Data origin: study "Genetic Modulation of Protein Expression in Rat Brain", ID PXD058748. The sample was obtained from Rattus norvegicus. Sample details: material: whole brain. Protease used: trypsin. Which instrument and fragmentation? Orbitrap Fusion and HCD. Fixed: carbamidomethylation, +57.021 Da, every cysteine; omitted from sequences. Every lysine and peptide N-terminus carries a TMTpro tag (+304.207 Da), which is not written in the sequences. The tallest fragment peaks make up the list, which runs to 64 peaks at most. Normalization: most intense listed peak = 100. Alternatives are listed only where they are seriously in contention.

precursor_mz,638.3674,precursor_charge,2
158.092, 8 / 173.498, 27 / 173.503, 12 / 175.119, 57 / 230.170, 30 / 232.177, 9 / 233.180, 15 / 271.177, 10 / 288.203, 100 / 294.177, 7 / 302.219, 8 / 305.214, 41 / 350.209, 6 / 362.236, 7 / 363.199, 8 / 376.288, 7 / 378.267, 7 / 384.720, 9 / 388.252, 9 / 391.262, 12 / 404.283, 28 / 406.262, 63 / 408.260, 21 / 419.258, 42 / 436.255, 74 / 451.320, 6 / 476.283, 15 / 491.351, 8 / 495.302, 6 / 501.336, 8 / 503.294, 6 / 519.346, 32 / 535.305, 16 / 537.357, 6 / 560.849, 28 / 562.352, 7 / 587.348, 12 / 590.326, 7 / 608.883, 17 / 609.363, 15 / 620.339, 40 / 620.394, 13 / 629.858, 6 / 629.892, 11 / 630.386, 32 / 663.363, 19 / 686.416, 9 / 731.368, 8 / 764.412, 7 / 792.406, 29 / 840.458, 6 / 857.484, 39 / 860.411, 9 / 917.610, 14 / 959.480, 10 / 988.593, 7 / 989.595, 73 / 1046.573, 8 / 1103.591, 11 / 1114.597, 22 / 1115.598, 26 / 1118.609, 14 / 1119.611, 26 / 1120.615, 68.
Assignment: NPAVSGSAIR
Confidence: highly likely
Molecular formula: C48[13C]7H95N15[15N]2O17
Mass error: -5.1 ppm
Explained intensity: 27%
Protein match: Paternally-expressed gene 3 protein (Peg3, A0A8I5Y6D0)
Precursor neutral mass: 1274.720 Da
Stretches of unproven order: P2-A3, G6-A8
Peak assignments: 175.119 = y1 +R, 288.203 = y2 +I, 503.294 = y5 +GSA, 590.326 = y6 +S, 857.484 = y9 +PAV, 419.258 = b1 +N, 587.348 = b3 +PA, 686.416 = b4 +V, 158.092 = y1-NH3, 271.177 = y2-NH3, 840.458 = y9-NH3, 391.262 = a1, 629.858 = precursor-NH3++, 305.214 = cleaved tag